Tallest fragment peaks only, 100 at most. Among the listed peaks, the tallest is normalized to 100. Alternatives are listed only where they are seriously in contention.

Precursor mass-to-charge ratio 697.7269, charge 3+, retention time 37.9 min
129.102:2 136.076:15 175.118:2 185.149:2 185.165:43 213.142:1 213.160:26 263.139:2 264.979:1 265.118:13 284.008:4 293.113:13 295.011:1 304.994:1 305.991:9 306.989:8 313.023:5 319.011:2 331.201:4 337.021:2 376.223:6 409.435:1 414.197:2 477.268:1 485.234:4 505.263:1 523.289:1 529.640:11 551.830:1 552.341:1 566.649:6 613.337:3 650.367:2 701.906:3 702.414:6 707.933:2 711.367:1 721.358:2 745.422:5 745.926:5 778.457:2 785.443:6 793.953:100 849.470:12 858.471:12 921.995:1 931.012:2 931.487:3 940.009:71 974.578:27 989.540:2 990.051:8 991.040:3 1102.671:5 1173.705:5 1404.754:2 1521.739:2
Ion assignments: 175.118 y1 +R, 650.367 y5, 778.457 y6 +K, 974.578 y8 +PV, 1102.671 y9 +K, 551.830 y9 2+, 1173.705 y10 +A, 701.906 y12 2+ +TQ, 745.422 y13 2+ +S, 793.953 y14 2+ +P, 858.471 y15 2+ +E, 940.009 y16 2+ +Y, 989.540 y17 2+ +V, 213.160 b2 +LV, 376.223 b3 +Y, 505.263 b4 +E, 785.443 y14-NH3 2+, 849.470 y15-H2O 2+, 931.012 y16-H2O 2+, 931.487 y16-NH3 2+, 185.165 a2, 477.268 a4, 263.139 int VY, 265.118 int YE-CO, 293.113 int YE, 414.197 int PSTQ, 485.234 int PSTQA, 136.076 imm Y, 745.926 y13 2+ isotope
What it could be:
1. LVYEPSTQAKPVKNTFLR	confident
Explained intensity: 81%; Bonds covered: 12 of 17; Protein: RWD domain-containing protein 2A (RWDD2A, Q9UIY3); Protein's organism: Homo sapiens; Order not fixed by the main ion series: T7-Q8, P11-V12, N14-L17

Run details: The sample was taken from Homo sapiens. Peptides were generated by digestion with trypsin. Fragmentation = HCD.